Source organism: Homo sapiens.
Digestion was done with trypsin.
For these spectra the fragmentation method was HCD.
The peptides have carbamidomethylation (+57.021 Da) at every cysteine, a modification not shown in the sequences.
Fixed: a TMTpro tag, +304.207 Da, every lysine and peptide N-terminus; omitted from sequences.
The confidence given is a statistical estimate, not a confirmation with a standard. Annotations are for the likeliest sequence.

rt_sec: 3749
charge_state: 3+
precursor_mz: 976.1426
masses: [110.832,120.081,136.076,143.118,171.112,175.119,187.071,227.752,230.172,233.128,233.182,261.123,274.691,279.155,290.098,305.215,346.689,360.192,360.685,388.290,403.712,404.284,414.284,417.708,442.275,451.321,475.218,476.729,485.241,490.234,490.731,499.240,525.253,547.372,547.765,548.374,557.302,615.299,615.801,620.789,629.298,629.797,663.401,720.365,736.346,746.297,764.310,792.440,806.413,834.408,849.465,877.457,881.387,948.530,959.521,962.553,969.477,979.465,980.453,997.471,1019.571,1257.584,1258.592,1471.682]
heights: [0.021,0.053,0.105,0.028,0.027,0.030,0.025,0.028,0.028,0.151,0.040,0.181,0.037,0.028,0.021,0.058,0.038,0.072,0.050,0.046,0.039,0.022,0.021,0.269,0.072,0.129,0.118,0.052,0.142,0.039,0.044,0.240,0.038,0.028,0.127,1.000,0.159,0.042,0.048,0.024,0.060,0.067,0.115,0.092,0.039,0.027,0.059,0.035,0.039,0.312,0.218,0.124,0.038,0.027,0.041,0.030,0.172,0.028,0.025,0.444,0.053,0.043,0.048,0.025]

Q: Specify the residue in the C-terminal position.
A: It is lysine (K).

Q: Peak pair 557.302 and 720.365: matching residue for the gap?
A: Gap: 163.063 | Match: tyrosine (Y) | Residue mass: 163.063

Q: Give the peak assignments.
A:
* 451.321 = y1
* 548.374 = y2
* 274.691 = y2 2+
* 663.401 = y3
* 792.440 = y4
* 849.465 = y5
* 962.553 = y6
* 1019.571 = y7
* 442.275 = b1
* 557.302 = b2
* 279.155 = b2 2+
* 720.365 = b3
* 360.685 = b3 2+
* 834.408 = b4
* 417.708 = b4 2+
* 997.471 = b5
* 499.240 = b5 2+
* 547.765 = b6 2+
* 1257.584 = b7
* 629.298 = b7 2+
* 1471.682 = b9
* 736.346 = b9 2+
* 979.465 = b5-H2O
* 980.453 = b5-NH3
* 490.234 = b5-H2O 2+
* 490.731 = b5-NH3 2+
* 620.789 = b7-NH3 2+
* 414.284 = a1
* 806.413 = a4
* 969.477 = a5
* 143.118 = internal-GL-CO
* 171.112 = internal-GL
* 187.071 = internal-GE
* 233.128 = internal-YP-CO
* 261.123 = internal-YP
* 290.098 = internal-DSS
* 360.192 = internal-PYV
* 475.218 = internal-PYVD
* 120.081 = imm F
* 136.076 = imm Y
* 305.215 = whole tag
* 629.797 = b7 2+ isotope
* 1258.592 = b7 isotope

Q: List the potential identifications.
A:
- HDYNYPYVDSSDFGLGEDPK, probability 99%

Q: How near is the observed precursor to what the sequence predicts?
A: The deviation from the calculated m/z of 976.1391 is +3.6 ppm.